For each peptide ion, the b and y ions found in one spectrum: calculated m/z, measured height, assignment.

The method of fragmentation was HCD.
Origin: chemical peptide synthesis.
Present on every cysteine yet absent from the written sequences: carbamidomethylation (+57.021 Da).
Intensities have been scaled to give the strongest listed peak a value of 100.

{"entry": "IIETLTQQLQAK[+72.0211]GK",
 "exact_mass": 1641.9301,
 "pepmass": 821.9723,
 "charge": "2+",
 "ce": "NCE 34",
 "peakList": {"147.113": [21.5, "y1"],"204.134": [69.0, "y2"],"227.175": [79.9, "b2"],"356.218": [25.5, "b3"],"404.250": [63.4, "y3"],"457.266": [33.2, "b4"],"475.287": [87.3, "y4"],"603.346": [46.1, "y5"],"716.430": [49.0, "y6"],"844.489": [32.9, "y7"],"927.515": [5.2, "b8"],"972.547": [29.3, "y8"],"1073.595": [100.0, "y9"],"1186.679": [30.5, "y10"],"1287.727": [34.6, "y11"],"1416.769": [35.5, "y12"]}}

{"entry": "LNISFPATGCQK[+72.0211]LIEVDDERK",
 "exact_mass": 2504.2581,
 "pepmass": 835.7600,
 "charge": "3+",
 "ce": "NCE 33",
 "peakList": {"147.113": [22.3, "y1"],"228.134": [100.0, "b2"],"341.218": [15.1, "b3"],"428.250": [11.1, "b4"],"432.257": [23.9, "y3"],"547.283": [12.3, "y4"],"662.310": [23.0, "y5"],"761.379": [14.9, "y6"],"890.421": [47.4, "y7"],"1003.505": [29.3, "y8"],"1116.589": [33.9, "y9"],"1316.706": [19.2, "y10"],"1502.767": [9.9, "b13"]}}

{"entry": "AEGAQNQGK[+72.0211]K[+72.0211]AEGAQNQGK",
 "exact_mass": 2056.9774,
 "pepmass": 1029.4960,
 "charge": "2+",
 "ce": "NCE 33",
 "peakList": {"147.113": [5.1, "y1"],"201.087": [18.3, "b2"],"204.134": [28.7, "y2"],"258.108": [47.3, "b3"],"329.146": [24.3, "b4"],"332.193": [23.2, "y3"],"446.236": [55.9, "y4"],"457.204": [15.5, "b5"],"571.247": [18.6, "b6"],"574.294": [29.6, "y5"],"645.331": [22.9, "y6"],"699.306": [15.5, "b7"],"702.353": [88.7, "y7"],"744.376": [1.3, "y13^2"],"756.327": [8.1, "b8"],"831.396": [58.4, "y8"],"902.433": [100.0, "y9"],"956.443": [9.8, "b9"],"1102.549": [69.3, "y10"],"1156.559": [7.8, "b10"],"1227.596": [2.7, "b11"],"1302.665": [16.8, "y11"],"1356.639": [1.8, "b12"],"1359.686": [55.7, "y12"],"1487.745": [8.7, "y13"],"1601.788": [13.9, "y14"],"1612.756": [1.5, "b15"],"1729.846": [1.2, "y15"]}}

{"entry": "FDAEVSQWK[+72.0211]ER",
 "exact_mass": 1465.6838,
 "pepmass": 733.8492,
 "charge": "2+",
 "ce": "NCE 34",
 "peakList": {"175.119": [29.8, "y1"],"263.103": [44.1, "b2"],"304.162": [7.4, "y2"],"334.140": [23.0, "b3"],"463.182": [14.1, "b4"],"504.278": [12.2, "y3"],"690.357": [26.3, "y4"],"818.416": [16.6, "y5"],"905.448": [100.0, "y6"],"1004.516": [44.8, "y7"],"1133.559": [17.2, "y8"],"1204.596": [18.8, "y9"],"1319.623": [7.4, "y10"]}}

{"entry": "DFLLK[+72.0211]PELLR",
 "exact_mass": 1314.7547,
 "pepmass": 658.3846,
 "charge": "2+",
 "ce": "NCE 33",
 "peakList": {"175.119": [7.4, "y1"],"263.103": [47.1, "b2"],"288.203": [1.5, "y2"],"376.187": [27.8, "b3"],"401.287": [6.1, "y3"],"414.253": [5.9, "y6^2"],"470.795": [0.9, "y7^2"],"489.271": [3.5, "b4"],"527.337": [0.6, "y8^2"],"530.330": [1.6, "y4"],"627.382": [100.0, "y5"],"689.387": [1.2, "b5"],"827.499": [51.8, "y6"],"940.583": [46.4, "y7"],"1053.667": [14.4, "y8"]}}

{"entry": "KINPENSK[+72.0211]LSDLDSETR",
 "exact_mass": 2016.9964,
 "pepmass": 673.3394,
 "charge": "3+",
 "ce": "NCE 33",
 "peakList": {"175.119": [25.7, "y1"],"276.167": [21.3, "y2"],"356.229": [16.8, "b3"],"405.209": [4.2, "y3"],"492.241": [41.5, "y4"],"548.803": [4.5, "b9^2"],"582.325": [2.8, "b5"],"607.268": [50.0, "y5"],"696.367": [6.9, "b6"],"720.352": [37.8, "y6"],"783.400": [21.6, "b7"],"831.894": [2.9, "y14^2"],"835.379": [40.4, "y7"],"922.411": [100.0, "y8"],"983.516": [28.0, "b8"],"1035.495": [46.0, "y9"],"1096.600": [5.8, "b9"],"1298.659": [4.8, "b11"]}}

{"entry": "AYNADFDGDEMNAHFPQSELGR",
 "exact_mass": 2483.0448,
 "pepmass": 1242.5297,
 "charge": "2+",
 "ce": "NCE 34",
 "peakList": {"175.119": [20.7, "y1"],"235.108": [10.2, "b2"],"345.224": [10.8, "y3"],"786.410": [100.0, "y7"],"933.479": [36.6, "y8"],"1070.538": [13.6, "y9"]}}

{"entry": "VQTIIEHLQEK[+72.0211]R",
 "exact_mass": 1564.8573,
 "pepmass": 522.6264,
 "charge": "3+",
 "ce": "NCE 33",
 "peakList": {"175.119": [100.0, "y1"],"228.134": [61.3, "b2"],"329.182": [7.7, "b3"],"375.235": [50.4, "y2"],"441.743": [89.2, "y6^2"],"504.278": [26.6, "y3"],"506.265": [42.6, "y7^2"],"531.801": [4.8, "b9^2"],"562.807": [79.7, "y8^2"],"619.349": [33.7, "y9^2"],"632.336": [82.8, "y4"],"669.872": [87.6, "y10^2"],"733.902": [9.1, "y11^2"],"745.420": [98.7, "y5"],"882.479": [87.4, "y6"],"1011.522": [83.0, "y7"],"1062.594": [6.3, "b9"],"1124.606": [60.6, "y8"],"1237.690": [7.4, "y9"]}}

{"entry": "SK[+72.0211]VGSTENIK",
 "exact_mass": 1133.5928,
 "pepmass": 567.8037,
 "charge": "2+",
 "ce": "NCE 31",
 "peakList": {"147.113": [16.4, "y1"],"260.197": [3.9, "y2"],"288.155": [100.0, "b2"],"346.185": [0.5, "y6^2"],"374.240": [10.1, "y3"],"387.224": [26.2, "b3"],"424.230": [1.6, "y8^2"],"503.282": [5.4, "y4"],"524.288": [4.2, "y9^2"],"531.277": [0.7, "b5"],"604.330": [6.7, "y5"],"632.325": [0.1, "b6"],"691.362": [6.6, "y6"],"748.384": [85.3, "y7"],"847.452": [77.9, "y8"],"988.495": [0.4, "b9"],"1047.568": [0.4, "y9"]}}

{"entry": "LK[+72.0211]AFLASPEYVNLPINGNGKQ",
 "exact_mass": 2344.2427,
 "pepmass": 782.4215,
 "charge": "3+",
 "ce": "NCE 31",
 "peakList": {"147.076": [12.3, "y1"],"275.171": [9.4, "y2"],"314.207": [53.5, "b2"],"332.193": [12.2, "y3"],"385.245": [20.9, "b3"],"414.222": [57.6, "y8^2"],"446.236": [7.5, "y4"],"503.257": [15.3, "y5"],"515.284": [2.5, "b9^2"],"532.313": [8.0, "b4"],"577.320": [1.4, "y11^2"],"596.816": [11.3, "b10^2"],"617.300": [20.6, "y6"],"645.397": [5.7, "b5"],"703.372": [5.5, "b12^2"],"716.434": [25.6, "b6"],"803.466": [16.3, "b7"],"815.415": [1.4, "y15^2"],"827.437": [100.0, "y8"],"940.521": [10.8, "y9"],"1016.529": [27.4, "y19^2"],"1029.562": [36.7, "b9"],"1054.564": [23.1, "y10"],"1192.625": [22.0, "b10"],"1405.736": [4.1, "b12"]}}

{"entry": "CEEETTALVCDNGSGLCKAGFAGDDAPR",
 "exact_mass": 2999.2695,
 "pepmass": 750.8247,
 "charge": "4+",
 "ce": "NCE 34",
 "peakList": {"175.119": [28.4, "y1"],"272.172": [34.7, "y2"],"343.209": [61.6, "y3"],"351.164": [4.2, "y7^2"],"458.236": [52.0, "y4"],"573.263": [17.2, "y5"],"630.284": [100.0, "y6"],"701.321": [99.1, "y7"],"848.390": [28.8, "y8"],"904.405": [9.4, "y18^2"],"904.406": [9.4, "y26^3"],"905.411": [83.3, "y9"],"947.420": [5.2, "y27^3"],"976.448": [69.5, "y10"]}}

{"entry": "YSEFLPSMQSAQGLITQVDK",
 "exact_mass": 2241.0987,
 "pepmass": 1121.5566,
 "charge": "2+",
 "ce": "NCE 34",
 "peakList": {"147.113": [22.6, "y1"],"251.103": [17.0, "b2"],"380.145": [31.4, "b3"],"527.214": [19.4, "b4"],"590.314": [41.6, "y5"],"873.504": [100.0, "y8"],"1159.632": [28.2, "y11"],"1602.816": [76.9, "y15"]}}